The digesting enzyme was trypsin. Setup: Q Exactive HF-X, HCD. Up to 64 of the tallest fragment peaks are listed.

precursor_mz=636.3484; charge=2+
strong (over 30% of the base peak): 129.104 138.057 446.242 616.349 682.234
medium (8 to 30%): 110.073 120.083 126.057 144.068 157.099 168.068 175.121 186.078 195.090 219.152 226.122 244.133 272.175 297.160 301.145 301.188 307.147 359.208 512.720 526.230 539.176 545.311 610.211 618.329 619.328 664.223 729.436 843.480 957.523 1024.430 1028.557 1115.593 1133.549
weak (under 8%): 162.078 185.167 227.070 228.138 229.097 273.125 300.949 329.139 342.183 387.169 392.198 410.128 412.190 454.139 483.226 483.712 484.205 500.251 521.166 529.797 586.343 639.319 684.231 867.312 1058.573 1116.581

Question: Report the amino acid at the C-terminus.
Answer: Arginine, i.e. R.

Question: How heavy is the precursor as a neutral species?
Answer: With 1.00728 as the proton mass, (m/z − 1.00728) × 2 = 1270.682 Da.

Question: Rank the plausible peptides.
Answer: {"GVSANNIAVSSPR": "firm"}

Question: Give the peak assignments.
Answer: a2 = 129.104; b2 = 157.099; y1 = 175.121; b3-H2O = 226.122; internal NI = 228.138; internal NN = 229.097; b3 = 244.133; y2 = 272.175; internal SAN = 273.125; b4-H2O = 297.160; y3-NH3 = 342.183; y3 = 359.208; internal SANN = 387.169; b5-NH3 = 412.190; y4 = 446.242; b6-NH3 = 526.230; y5 = 545.311; y6 = 616.349; b7-NH3 = 639.319; y7 = 729.436; y8 = 843.480; y9 = 957.523; y10 = 1028.557; y11 = 1115.593

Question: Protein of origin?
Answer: Pyrroline-5-carboxylate reductase (proC, A0A9Q3SVN9, Leuconostoc gasicomitatum), residues 24 to 36.

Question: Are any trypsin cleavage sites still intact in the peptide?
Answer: No.

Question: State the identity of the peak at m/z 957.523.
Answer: m/z 957.523 is assigned as y9, that is, the last 9 residues (NNIAVSSPR), charge 1+.